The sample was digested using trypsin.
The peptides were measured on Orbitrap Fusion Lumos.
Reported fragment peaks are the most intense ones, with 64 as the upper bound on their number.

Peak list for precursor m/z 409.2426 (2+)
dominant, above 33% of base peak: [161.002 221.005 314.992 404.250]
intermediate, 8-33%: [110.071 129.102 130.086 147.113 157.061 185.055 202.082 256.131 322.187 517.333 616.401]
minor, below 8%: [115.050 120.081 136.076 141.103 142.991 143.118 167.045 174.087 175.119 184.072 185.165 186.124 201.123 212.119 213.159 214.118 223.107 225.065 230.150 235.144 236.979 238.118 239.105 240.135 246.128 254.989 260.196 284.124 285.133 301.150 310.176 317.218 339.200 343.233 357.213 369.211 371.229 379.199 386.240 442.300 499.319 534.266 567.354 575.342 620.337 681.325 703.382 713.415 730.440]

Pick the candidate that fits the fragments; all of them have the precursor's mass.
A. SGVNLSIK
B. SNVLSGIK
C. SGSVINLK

B, that is, SNVLSGIK.

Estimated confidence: high
Identified fragments:
| m/z | ion |
|---|---|
| 129.102 | y1-H2O |
| 130.086 | y1-NH3 |
| 147.113 | y1 |
| 174.087 | a2 |
| 184.072 | b2-H2O |
| 185.055 | b2-NH3 |
| 202.082 | b2 |
| 260.196 | y2 |
| 284.124 | b3-NH3 |
| 301.150 | b3 |
| 317.218 | y3 |
| 357.213 | y7-NH3(2+) |
| 371.229 | internal LSGI |
| 386.240 | y4-H2O |
| 404.250 | y4 |
| 499.319 | y5-H2O |
| 517.333 | y5 |
| 616.401 | y6 |
| 713.415 | y7-NH3 |
| 730.440 | y7 |